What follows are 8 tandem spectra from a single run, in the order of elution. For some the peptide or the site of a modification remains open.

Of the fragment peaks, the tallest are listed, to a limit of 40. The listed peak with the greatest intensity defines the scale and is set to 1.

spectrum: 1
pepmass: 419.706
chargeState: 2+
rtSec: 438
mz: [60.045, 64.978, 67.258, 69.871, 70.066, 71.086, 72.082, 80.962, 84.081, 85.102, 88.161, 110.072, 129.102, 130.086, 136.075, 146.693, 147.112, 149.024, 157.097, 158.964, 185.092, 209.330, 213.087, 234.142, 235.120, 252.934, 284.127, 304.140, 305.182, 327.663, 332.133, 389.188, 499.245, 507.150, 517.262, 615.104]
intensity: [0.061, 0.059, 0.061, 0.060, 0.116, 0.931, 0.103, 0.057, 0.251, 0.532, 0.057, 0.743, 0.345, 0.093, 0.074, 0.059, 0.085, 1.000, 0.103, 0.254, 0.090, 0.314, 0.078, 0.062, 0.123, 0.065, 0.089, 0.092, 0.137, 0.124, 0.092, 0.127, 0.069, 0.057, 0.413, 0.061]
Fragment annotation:
a1 60.045
immonium P 70.066
immonium K-NH3 84.081
immonium H 110.072
y1-H2O 129.102
y1-NH3 130.086
y1 147.112
a2 157.097
b2 185.092
y2 234.142
b3-H2O 304.140
y3 305.182
y6(2+) 327.663
y5-H2O 499.245
y5 517.262
Ranked matches:
#1 SPHPDASK (highly likely)
Bonds covered: 5 of 7 | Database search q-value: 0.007

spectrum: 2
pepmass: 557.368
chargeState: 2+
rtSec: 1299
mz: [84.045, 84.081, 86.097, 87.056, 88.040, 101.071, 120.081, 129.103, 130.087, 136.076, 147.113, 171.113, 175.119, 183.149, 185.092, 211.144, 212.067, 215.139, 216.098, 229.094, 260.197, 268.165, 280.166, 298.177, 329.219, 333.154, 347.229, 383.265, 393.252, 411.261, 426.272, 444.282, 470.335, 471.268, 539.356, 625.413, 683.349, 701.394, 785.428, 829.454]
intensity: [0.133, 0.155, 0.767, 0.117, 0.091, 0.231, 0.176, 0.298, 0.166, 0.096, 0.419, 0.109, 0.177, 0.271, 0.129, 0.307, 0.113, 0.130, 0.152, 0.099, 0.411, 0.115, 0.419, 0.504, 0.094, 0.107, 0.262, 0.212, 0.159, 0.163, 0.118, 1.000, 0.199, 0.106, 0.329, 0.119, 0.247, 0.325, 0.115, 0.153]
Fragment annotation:
immonium K-NH3 84.081
immonium L/I 86.097
y1-H2O 129.103
y1-NH3 130.087
y1 147.113
IP-CO internal 183.149
PS internal 185.092
IP internal 211.144
b2 215.139
y2 260.197
b3-H2O 298.177
IPSL internal 411.261
b4-H2O 426.272
b4 444.282
b5-H2O 539.356
Ranked matches:
#1 TLTKIPSLIK (about even)

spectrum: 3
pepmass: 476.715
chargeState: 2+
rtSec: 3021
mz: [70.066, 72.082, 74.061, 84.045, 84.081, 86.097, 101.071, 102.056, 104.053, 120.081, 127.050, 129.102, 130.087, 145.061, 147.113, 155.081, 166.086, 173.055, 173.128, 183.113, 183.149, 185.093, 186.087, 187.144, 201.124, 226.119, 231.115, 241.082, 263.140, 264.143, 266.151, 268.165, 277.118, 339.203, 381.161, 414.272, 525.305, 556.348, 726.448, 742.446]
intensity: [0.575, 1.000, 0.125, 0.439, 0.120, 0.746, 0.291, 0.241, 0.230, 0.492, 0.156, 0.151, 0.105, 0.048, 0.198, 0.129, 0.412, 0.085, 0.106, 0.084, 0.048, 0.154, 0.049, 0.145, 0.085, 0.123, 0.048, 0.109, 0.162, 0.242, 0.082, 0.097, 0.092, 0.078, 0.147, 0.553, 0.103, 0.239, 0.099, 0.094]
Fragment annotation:
a1 74.061
immonium E-H2O 84.045
immonium L/I 86.097
immonium E 102.056
immonium F 120.081
y1 166.086
a2 187.144
y2-H2O 277.118
Ranked matches:
#1 TLNAEEEF (about even)

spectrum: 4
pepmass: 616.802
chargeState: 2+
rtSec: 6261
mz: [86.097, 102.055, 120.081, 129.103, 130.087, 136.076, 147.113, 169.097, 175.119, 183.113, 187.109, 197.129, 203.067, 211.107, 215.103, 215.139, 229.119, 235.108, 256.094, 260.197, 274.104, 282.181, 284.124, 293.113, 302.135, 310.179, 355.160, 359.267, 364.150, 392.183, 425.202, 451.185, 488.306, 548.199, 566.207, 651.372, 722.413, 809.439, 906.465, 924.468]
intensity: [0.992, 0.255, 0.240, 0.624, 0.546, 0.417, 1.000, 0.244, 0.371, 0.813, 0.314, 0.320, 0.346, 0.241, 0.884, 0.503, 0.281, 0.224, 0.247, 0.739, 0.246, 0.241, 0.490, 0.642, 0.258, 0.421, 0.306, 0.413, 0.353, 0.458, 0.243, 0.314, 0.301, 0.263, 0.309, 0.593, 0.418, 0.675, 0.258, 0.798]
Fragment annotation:
immonium L/I 86.097
a1 102.055
y1-H2O 129.103
y1-NH3 130.087
y1 147.113
a2 215.139
Ranked matches:
#1 EIGQSVDEVEK (about even)

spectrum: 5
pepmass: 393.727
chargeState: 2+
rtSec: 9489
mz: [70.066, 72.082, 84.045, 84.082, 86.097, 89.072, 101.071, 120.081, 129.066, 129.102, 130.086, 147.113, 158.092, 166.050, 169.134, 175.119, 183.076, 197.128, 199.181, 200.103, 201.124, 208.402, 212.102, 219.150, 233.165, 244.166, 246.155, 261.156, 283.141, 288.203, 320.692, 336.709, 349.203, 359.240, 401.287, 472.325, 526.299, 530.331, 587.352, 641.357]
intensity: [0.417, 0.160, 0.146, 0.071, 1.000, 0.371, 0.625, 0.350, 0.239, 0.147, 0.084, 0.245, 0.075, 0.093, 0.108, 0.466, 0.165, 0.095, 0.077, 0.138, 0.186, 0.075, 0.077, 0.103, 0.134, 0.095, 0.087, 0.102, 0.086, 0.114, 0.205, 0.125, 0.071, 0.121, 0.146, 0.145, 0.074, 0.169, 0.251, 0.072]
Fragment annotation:
immonium Q-NH3 84.045
immonium L/I 86.097
immonium Q 101.071
y1-NH3 158.092
y1 175.119
b2-NH3 183.076
b2 200.103
y2 246.155
y6-H2O(2+) 349.203
y3 359.240
y4 472.325
y5 587.352
Ranked matches:
#1 AQDILAR (highly likely)
Bonds covered: 5 of 6

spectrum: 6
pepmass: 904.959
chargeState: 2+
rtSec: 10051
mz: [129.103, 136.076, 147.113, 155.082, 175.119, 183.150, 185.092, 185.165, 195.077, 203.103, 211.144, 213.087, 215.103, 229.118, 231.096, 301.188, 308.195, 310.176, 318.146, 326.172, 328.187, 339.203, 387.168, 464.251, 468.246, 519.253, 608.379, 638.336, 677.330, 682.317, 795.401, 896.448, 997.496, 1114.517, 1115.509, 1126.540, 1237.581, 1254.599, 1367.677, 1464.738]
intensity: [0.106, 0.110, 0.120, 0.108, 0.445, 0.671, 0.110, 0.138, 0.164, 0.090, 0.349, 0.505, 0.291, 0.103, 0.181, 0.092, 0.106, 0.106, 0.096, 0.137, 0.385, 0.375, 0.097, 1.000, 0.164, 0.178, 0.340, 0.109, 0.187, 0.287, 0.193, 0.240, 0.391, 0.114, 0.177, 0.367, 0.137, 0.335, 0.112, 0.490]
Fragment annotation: no assignments
Ranked matches: no confident match

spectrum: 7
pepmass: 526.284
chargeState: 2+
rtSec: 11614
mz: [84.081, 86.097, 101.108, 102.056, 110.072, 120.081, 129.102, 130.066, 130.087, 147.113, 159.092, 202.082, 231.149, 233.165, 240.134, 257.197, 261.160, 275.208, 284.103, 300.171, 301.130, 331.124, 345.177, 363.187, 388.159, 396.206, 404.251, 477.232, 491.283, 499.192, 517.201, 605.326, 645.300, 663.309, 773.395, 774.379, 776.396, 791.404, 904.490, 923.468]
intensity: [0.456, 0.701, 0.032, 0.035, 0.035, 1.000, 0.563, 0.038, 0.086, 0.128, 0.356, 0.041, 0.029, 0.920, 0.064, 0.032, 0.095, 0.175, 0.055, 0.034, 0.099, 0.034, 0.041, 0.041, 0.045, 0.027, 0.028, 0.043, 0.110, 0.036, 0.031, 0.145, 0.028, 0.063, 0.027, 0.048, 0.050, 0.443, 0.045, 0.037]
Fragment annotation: no assignments
Ranked matches: not identified

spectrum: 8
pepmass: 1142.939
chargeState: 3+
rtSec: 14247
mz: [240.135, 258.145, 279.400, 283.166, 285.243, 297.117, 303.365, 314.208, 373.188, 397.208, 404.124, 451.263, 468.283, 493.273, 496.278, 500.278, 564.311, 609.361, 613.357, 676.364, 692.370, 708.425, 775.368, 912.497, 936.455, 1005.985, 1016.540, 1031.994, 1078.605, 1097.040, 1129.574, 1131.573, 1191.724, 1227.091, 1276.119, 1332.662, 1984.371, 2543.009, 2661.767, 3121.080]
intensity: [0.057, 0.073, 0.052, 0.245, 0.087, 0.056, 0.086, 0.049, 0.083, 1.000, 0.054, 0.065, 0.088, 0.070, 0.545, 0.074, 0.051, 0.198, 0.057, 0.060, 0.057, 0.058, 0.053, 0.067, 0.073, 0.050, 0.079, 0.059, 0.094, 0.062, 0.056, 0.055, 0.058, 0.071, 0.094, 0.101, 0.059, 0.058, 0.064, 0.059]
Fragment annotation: no assignments
Ranked matches: unassigned

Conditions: Species: Felis catus. Sample details: material: brain tissue; health: healthy. Digestion protease: trypsin. Acquired on Q Exactive HF with HCD.